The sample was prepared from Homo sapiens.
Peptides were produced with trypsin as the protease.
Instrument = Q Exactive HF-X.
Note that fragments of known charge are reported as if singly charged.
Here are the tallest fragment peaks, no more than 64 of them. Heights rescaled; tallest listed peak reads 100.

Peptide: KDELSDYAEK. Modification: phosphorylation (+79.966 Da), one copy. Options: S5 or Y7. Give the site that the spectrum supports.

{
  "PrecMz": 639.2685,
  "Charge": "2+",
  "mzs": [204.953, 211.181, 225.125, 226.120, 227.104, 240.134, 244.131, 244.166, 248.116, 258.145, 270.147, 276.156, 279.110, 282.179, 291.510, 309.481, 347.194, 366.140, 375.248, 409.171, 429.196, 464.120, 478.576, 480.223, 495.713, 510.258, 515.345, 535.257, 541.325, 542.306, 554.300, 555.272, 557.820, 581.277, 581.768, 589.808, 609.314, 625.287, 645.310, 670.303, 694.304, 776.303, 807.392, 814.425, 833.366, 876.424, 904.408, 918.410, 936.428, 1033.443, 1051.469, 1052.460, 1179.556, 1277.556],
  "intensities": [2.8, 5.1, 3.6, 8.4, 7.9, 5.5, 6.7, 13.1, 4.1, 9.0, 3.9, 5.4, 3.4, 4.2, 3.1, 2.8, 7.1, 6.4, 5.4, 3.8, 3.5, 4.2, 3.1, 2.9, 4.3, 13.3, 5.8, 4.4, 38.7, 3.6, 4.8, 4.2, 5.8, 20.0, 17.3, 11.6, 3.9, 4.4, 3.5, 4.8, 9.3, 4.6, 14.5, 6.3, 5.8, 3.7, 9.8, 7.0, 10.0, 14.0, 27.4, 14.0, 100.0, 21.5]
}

S5 bears the modification, and the peptide is KDELS[Phospho]DYAEK. When tested against y4+ at 510.258 and y5+ at 625.287, the placement at S5 holds and the placement at Y7 does not.

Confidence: 99%
Assigned peaks:
226.120  b2-H2O+
227.104  b2-NH3+
244.131  b2+
258.145  y2-H2O+
276.156  y2+
347.194  y3+
510.258  y4+
555.272  b5-H3PO4+
625.287  y5+
670.303  b6-H3PO4+
694.304  y6-H3PO4+
807.392  y7-H3PO4+
833.366  b7-H3PO4+
904.408  b8-H3PO4+
936.428  y8-H3PO4+
1033.443  b9-H3PO4+
1051.469  y9-H3PO4+